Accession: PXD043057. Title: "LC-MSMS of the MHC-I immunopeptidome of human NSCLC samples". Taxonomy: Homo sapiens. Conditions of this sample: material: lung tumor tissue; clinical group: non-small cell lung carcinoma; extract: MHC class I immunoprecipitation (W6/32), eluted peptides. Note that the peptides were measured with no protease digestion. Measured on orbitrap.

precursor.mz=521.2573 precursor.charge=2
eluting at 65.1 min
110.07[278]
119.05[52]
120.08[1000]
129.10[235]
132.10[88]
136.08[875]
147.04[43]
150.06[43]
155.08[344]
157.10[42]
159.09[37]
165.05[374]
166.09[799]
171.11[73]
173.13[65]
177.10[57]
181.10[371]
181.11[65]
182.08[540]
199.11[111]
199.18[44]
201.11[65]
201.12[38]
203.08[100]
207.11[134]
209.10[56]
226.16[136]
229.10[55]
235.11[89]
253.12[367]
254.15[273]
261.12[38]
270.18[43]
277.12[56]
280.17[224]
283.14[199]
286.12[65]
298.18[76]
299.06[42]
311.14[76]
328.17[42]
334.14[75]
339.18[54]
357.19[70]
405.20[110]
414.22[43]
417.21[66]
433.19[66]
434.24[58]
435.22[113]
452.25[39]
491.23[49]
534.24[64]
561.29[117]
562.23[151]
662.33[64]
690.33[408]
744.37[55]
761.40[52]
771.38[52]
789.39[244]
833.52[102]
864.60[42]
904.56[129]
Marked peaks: 166.09 [y_1] | 253.12 [y_2] | 226.16 [b_2] | 357.19 [b_3] | 414.22 [b_4] | 561.29 [b_5] | 690.33 [b_6] | 789.39 [b_7] | 235.11 [y_2-18] | 339.18 [b_3-18] | 771.38 [b_7-18] | 662.33 [a_6] | 761.40 [a_7] | 286.12 [internal PMG] | 334.14 [internal GFE] | 433.19 [internal PMGF] | 562.23 [internal PMGFE] | 120.08 [immonium F]
Possible peptides:
1) KPMGFEVSF - very strong, 99%
Mods: none
Formula: C49H72N10O13S
Calculated monoisotopic mass: 1040.5001 Da
Bonds covered: 7 of 8
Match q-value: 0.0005
Protein: Zinc finger protein 292 (ZNF292, O60281)
Species: Homo sapiens
Neutral mass: 1040.500 Da
Order not fixed by the main ion series: K1-P2